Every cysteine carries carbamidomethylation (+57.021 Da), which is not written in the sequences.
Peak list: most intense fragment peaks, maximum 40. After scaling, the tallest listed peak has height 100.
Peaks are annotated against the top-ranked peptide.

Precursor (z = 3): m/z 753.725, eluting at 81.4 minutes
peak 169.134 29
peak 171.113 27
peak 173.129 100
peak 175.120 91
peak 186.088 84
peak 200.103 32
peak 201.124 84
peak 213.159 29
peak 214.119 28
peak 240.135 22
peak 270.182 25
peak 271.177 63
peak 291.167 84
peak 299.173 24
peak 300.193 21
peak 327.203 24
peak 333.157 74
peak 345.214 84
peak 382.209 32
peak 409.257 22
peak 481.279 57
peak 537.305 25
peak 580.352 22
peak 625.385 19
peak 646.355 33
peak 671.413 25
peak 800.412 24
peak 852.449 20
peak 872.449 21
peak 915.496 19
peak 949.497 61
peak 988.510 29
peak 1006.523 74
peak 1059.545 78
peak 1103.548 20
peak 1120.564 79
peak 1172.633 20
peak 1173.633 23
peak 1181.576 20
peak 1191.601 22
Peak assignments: y3 +GSK (291.167), y5 +FV (537.305), y8 +VDT (852.449), y9 +P (949.497), y10 +G (1006.523), y11 +N (1120.564), y12 +A (1191.601), b3 +AAG (200.103), b4 +V (299.173), y10-18 (988.510), y11-17 (1103.548), b5-18 (382.209), b6-18 (481.279), b7-18 (580.352), a4 (271.177), VVA internal (270.182), VTV internal (300.193)
ID: AAGVTVVAVDANANGPVDTFVGSK (90%)
Formula: C98H159N27O34 | Monoisotopic mass: 2258.1543 Da | Share of listed intensity explained: 41% | Cleavages seen: 9 of 23 | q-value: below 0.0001

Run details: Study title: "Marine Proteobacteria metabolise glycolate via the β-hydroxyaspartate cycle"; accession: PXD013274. Source organism: Paracoccus denitrificans PD1222. Experimental condition: strain: PD1222; material: cells; time: mid-exponential phase; extract: SDS lysate, tryptic peptides (SP3). The digesting enzyme was trypsin. The instrument in this experiment was Q Exactive.